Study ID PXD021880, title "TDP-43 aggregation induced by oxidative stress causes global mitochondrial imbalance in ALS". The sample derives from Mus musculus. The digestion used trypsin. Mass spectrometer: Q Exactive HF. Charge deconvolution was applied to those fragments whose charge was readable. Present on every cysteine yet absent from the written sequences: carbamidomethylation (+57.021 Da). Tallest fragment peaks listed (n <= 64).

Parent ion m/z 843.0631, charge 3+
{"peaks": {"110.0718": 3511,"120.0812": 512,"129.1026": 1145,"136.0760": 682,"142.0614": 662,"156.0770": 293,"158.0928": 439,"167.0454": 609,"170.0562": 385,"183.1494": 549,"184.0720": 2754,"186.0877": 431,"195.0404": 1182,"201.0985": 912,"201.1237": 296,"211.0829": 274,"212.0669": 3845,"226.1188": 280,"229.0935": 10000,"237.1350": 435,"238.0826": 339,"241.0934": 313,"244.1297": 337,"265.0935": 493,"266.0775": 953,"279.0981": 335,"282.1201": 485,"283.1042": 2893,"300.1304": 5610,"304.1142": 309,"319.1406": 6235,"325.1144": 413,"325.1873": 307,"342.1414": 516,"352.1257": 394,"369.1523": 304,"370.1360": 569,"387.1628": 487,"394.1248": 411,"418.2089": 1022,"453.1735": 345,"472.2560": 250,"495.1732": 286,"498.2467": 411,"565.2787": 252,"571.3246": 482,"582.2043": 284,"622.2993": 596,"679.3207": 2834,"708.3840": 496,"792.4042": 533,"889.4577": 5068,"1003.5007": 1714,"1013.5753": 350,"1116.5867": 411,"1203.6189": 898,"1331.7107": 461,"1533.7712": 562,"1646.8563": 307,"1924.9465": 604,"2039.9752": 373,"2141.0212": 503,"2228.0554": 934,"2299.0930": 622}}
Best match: NNASTDYDLSDKSINPLGGFVHY
Confidence in the match: 99%
Modified residues: none
Chemical formula: C111H163N29O39
Precursor error: +0.5 ppm
Explained intensity: 82%
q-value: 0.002
Measured neutral mass: 2526.167 Da
Peptide ends: one end was not made by the enzyme
Order not shown by the fragments: Y7-D8, S10-D11, H22-Y23
Marked peaks: 110.0718: Imm-H, 120.0812: Imm-F, 136.0760: Imm-Y, 158.0928: NA-CO internal, 186.0877: NA internal, 201.0985: a2, 201.1237: LS internal, 211.0829: b2-H2O, 212.0669: b2-NH3, 229.0935: b2, 237.1350: VH internal, 244.1297: DK internal, 279.0981: DY internal, 282.1201: b3-H2O, 283.1042: b3-NH3, 300.1304: b3, 304.1142: STD internal, 319.1406: y2, 325.1873: INP internal, 369.1523: b4-H2O, 370.1360: b4-NH3, 387.1628: b4, 394.1248: DYD internal, 418.2089: y3, 472.2560: PLGGF internal, 495.1732: TDYD internal, 565.2787: y4, 571.3246: PLGGFV internal, 622.2993: y5, 679.3207: y6, 792.4042: y7, 889.4577: y8, 1003.5007: y9, 1116.5867: y10, 1203.6189: y11, 1331.7107: y12, 1533.7712: y14, 1646.8563: y15, 1924.9465: y17, 2039.9752: y18, 2141.0212: y19, 2228.0554: y20, 2299.0930: y21